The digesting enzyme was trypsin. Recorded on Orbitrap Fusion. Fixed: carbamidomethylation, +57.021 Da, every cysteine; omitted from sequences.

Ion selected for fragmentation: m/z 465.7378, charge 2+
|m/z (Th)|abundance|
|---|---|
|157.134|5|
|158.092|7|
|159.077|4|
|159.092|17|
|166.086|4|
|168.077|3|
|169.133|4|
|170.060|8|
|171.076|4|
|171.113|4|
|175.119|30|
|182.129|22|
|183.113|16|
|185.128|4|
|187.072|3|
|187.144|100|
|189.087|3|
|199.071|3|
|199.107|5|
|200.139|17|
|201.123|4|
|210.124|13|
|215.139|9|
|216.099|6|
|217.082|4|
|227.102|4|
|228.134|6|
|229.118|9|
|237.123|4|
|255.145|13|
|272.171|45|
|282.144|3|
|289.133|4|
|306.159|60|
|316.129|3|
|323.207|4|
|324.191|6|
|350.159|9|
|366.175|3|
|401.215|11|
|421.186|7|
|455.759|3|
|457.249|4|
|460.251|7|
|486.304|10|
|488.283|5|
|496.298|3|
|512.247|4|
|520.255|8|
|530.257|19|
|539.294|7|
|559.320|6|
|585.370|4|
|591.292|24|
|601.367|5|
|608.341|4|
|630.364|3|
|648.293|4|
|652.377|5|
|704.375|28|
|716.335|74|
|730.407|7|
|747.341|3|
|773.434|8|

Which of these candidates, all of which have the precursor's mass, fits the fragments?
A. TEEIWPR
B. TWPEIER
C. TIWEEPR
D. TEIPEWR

Best fit: C
Series b and y, matched ions: 2 for A, 1 for B, 6 for C and 1 for D.

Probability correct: 0.99
Labelled peaks:
a2	187.144
y5	716.335
y2	272.171
y1	175.119
b4	530.257
Imm-W	159.092
y2-NH3	255.145
b3	401.215
y5-NH3++	350.159
b2	215.139
y1-NH3	158.092
internal EP-CO	199.107
internal EP	227.102
b4-H2O	512.247
internal WE	316.129
Probable second peptide in the scan: SAGMVPTIR, 2+, precursor 466.26. Ions: b2 159.077, b3 216.099, y4 486.304, y5 585.370, y7 773.434